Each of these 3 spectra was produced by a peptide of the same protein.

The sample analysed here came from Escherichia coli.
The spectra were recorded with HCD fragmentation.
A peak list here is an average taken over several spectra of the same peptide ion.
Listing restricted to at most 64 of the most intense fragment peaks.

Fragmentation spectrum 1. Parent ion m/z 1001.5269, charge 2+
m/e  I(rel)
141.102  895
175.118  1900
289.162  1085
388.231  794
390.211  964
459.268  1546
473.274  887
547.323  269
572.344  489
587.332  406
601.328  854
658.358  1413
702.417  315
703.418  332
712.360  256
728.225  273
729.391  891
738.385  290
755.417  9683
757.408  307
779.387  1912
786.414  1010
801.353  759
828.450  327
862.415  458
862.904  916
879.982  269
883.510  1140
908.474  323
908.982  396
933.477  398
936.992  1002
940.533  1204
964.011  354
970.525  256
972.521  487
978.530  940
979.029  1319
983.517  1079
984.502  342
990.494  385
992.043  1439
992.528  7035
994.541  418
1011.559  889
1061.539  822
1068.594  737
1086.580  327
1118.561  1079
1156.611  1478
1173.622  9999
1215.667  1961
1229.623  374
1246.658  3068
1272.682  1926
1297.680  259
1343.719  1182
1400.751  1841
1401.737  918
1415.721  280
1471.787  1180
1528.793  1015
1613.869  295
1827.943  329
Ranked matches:
1) KGSSLQQGFQK[Carboxymethyl]PAQAVNR | 0.99
Assigned peaks:
175.118 y1
289.162 y2
388.231 y3
459.268 y4
473.274 b5
587.332 y5
601.328 b6
658.358 y6
712.360 b7-NH3
729.391 b7
738.385 y7-NH3
755.417 y7
786.414 b8
908.982 y16^2+
933.477 b9
992.528 precursor-H2O^2+
1061.539 b10
1229.623 b11-H2O
1401.737 y12
1415.721 b13
1827.943 b17

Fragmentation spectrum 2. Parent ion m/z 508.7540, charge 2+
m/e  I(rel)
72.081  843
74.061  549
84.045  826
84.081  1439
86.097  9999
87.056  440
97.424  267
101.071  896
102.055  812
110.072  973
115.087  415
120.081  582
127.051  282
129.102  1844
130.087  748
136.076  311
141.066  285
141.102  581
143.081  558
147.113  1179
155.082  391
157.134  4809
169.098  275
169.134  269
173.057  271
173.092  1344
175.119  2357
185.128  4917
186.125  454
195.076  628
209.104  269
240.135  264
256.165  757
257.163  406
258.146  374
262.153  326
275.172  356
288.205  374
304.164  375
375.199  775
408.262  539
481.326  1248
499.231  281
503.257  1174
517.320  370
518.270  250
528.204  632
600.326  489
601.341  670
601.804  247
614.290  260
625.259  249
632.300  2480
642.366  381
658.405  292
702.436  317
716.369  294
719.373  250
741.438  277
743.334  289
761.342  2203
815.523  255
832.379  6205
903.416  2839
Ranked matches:
1) LAAEEQAQ[Deamidated]R | 0.99
Assigned peaks:
84.045 E-H2O immonium
86.097 L/I immonium
101.071 Q immonium
102.055 E immonium
115.087 int AA-CO
143.081 int AA
157.134 a2
175.119 y1
185.128 b2
256.165 b3
304.164 y2
375.199 y3
503.257 y4
614.290 y5-H2O
632.300 y5
743.334 y6-H2O
761.342 y6
832.379 y7
903.416 y8

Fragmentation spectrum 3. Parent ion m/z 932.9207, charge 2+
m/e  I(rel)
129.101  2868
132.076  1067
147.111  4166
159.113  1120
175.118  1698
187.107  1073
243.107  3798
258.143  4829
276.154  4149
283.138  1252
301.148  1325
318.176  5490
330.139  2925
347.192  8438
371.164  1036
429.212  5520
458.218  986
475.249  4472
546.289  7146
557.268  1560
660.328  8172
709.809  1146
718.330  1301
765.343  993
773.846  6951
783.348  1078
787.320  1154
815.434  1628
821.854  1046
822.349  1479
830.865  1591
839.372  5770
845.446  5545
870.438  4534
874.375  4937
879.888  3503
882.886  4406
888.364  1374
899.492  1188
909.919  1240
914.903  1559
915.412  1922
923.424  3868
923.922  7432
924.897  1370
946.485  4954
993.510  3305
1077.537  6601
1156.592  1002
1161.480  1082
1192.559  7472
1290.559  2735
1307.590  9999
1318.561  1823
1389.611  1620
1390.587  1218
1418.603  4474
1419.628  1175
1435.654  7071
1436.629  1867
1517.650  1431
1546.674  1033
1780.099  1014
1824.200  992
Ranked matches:
1) VSNQQDDMTK[Carboxymethyl]NAQAEK | 0.99
Assigned peaks:
129.101 y1-H2O
147.111 y1
159.113 a2
187.107 b2
243.107 int NQ
258.143 y2-H2O
276.154 y2
283.138 b3-H2O
301.148 b3
330.139 int SNQ
347.192 y3
371.164 int NQQ
429.212 b4
458.218 y4-NH3
475.249 y4
546.289 y5
557.268 b5
660.328 y6
709.809 y12-H2O^2+
773.846 y13-H2O^2+
787.320 b7
830.865 y14-H2O^2+
874.375 y15-H2O^2+
923.922 precursor-H2O^2+
1290.559 y11-H2O
1390.587 b12
1418.603 y12-H2O
1419.628 y12-H2O isotope
1436.629 y12
1546.674 y13-H2O

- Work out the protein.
  Translation initiation factor IF-2 (infB, P0A705).

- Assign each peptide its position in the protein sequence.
  LAAEEQAQR (102-110), VSNQQDDMTKNAQAEK (158-173), KGSSLQQGFQKPAQAVNR (291-308).

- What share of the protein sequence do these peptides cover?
  A total of 43 of 890 residues (5%).